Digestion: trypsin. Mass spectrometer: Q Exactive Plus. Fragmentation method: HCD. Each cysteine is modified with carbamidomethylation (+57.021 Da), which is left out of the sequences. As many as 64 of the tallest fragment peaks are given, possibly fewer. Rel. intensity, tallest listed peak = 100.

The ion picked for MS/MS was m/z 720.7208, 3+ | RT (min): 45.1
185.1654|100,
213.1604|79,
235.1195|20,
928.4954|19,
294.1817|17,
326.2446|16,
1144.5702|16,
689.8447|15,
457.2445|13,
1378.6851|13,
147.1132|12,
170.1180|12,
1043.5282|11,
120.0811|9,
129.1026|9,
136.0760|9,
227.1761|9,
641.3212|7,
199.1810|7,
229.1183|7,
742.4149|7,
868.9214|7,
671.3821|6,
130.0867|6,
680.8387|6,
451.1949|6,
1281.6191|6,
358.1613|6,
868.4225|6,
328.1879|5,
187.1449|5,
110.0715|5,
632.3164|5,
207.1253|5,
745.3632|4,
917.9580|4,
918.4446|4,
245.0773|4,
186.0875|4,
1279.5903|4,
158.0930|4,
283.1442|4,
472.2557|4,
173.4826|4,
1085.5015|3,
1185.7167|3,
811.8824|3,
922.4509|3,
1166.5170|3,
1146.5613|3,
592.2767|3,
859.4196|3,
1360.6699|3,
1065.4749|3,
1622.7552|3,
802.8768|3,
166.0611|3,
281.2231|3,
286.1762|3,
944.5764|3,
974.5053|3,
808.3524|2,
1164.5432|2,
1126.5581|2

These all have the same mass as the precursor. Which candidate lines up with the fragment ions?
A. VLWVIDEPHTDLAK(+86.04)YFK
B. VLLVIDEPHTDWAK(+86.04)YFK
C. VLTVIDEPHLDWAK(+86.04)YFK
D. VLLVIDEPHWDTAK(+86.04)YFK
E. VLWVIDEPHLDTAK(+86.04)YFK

Result: B, VLLVIDEPHTDWAK(+86.04)YFK. Matching b and y ions: 7 for A, 19 for B, 9 for C, 17 for D and 7 for E.

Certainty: strong, 90%
Fragment matches:
  110.0715 imm(H)
  120.0811 imm(F)
  129.1026 y1-H2O
  130.0867 y1-NH3
  136.0760 imm(Y)
  147.1132 y1
  185.1654 a2
  199.1810 internal LL-CO
  207.1253 internal PH-CO
  213.1604 b2
  227.1761 internal LL
  229.1183 internal ID
  235.1195 internal PH
  245.0773 internal DE
  286.1762 internal AK(+86.04)
  294.1817 y2
  326.2446 b3
  328.1879 internal VID
  358.1613 internal IDE
  451.1949 internal PHTD
  457.2445 y3
  472.2557 internal WAK(+86.04)
  632.3164 y9-H2O²⁺
  641.3212 y9²⁺
  671.3821 y4
  680.8387 y10-H2O²⁺
  689.8447 y10²⁺
  742.4149 y5
  745.3632 y11-H2O²⁺
  802.8768 y12-H2O²⁺
  811.8824 y12²⁺
  859.4196 y13-H2O²⁺
  868.4225 y13²⁺
  868.9214 y13²⁺+i
  917.9580 y14²⁺
  928.4954 y6
  974.5053 y15²⁺
  1043.5282 y7
  1126.5581 y8-H2O
  1144.5702 y8
  1281.6191 y9
  1360.6699 y10-H2O
  1378.6851 y10
  1622.7552 y12